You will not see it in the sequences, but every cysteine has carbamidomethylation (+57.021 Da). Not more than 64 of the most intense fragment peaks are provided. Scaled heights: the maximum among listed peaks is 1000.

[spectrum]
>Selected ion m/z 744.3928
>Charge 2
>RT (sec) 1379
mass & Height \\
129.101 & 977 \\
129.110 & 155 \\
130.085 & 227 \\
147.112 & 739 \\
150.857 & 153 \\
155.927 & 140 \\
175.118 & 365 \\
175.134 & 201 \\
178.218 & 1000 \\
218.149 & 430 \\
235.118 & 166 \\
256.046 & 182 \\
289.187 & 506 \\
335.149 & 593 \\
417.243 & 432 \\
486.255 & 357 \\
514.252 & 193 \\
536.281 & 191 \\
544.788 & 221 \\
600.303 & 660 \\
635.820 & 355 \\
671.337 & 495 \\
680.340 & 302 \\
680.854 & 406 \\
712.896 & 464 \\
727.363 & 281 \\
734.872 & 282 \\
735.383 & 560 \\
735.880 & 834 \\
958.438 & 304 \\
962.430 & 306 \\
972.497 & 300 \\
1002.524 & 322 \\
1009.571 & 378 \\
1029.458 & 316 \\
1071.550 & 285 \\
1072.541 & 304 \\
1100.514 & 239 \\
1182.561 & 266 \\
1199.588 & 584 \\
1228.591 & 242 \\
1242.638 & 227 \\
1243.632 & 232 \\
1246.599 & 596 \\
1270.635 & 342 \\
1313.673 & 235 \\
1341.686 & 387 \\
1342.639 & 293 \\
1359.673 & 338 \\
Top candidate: KLEDDRNSLQAAK
Confidence: near certain, 99%
Modified residues: none; Molecular formula: C61H106N20O23; Calculated mass: 1486.7740 Da; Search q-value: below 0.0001; Protein match: Transport and Golgi organization protein 1 homolog (MIA3, Q5JRA6); Position in protein: 1494-1506; Observed mass: 1486.771 Da
Peak labels: y1-H2O = 129.101, y1-NH3 = 130.085, y1 = 147.112, y2 = 218.149, y3 = 289.187, y4 = 417.243, b4 = 486.255, b9++ = 536.281, b10++ = 600.303, b11++ = 635.820, b12++ = 671.337, y12++ = 680.340, precursor-H2O++ = 735.383, precursor-NH3++ = 735.880, y9 = 1002.524, b9 = 1071.550, y10-NH3 = 1100.514, b10-NH3 = 1182.561, b10 = 1199.588, y11-H2O = 1228.591, a11 = 1242.638, a11 isotope = 1243.632, y11 = 1246.599, b11 = 1270.635, a12 = 1313.673, b12 = 1341.686, y12-NH3 = 1342.639, y12 = 1359.673

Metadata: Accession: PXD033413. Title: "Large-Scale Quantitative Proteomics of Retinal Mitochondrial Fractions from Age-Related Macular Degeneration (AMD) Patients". The analysed material came from Homo sapiens. Recorded for this sample: material: retinal pigment epithelium, organelle-enriched fraction; clinical group: early AMD (Minnesota Grading System stage 2). Digestion was done with trypsin. For these measurements the instrument was Orbitrap Fusion Lumos.